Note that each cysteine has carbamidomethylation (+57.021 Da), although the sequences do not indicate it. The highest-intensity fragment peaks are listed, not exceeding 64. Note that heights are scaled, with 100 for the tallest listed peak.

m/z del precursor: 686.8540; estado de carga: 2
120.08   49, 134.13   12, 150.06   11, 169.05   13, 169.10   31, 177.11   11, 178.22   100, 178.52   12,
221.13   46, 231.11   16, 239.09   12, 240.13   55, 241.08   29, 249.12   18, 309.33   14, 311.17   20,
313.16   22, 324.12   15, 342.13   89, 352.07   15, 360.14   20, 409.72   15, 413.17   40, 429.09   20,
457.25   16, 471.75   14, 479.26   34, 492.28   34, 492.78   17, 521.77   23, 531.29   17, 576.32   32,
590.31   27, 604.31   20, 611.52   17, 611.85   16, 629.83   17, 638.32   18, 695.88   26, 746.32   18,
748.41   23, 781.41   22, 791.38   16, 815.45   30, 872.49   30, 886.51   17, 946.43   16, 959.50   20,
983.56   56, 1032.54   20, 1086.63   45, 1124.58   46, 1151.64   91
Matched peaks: 313.16 -> y2, 781.41 -> y6, 1124.58 -> y8, 249.12 -> b2, 748.41 -> b5, 959.50 -> b7, 604.31 -> b9++, 231.11 -> b2-H2O, 471.75 -> b7-NH3++, 521.77 -> b8-H2O++, 221.13 -> a2, 120.08 -> immonium F
Plausible peptides:
#1 FTTK(gg)RPNTFF (confident, 99%)
Mods: a diglycine remnant of ubiquitin on K4 | Formula: C64H93N17O17 | Precursor error: -0.1 ppm | Matched intensity: 22% | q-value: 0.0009 | Source protein: Large ribosomal subunit protein eL20 (RPL18A, Q02543) | Neutral mass: 1371.693 Da

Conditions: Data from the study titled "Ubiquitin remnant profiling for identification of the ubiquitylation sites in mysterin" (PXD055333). Source species: Homo sapiens. Sample details: strain: HEK293T; material: cells; genotype: mysterin wild type overexpression; extract: K-ε-GG ubiquitin remnant peptide enrichment. The peptides come from proteins digested with trypsin. The instrument in this experiment was Orbitrap Fusion Lumos; ions were fragmented by HCD.